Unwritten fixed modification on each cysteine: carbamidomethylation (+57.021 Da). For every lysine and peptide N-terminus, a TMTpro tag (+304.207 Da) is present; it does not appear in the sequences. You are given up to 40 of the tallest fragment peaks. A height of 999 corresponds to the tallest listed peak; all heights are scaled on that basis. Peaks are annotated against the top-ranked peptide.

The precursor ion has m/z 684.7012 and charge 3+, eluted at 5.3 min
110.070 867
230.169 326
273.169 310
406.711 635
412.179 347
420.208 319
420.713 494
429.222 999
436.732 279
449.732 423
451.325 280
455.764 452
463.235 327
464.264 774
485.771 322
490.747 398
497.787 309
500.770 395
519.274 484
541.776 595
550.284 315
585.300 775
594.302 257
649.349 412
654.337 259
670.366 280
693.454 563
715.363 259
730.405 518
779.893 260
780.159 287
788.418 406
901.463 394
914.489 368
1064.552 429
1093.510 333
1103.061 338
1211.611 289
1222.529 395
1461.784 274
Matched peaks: none
Candidate peptides: none found
Neutral mass: 2051.082 Da

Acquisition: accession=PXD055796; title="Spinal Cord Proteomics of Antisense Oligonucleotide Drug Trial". The specimen is from Homo sapiens. Enzyme: trypsin. Acquisition: HCD on Orbitrap Astral.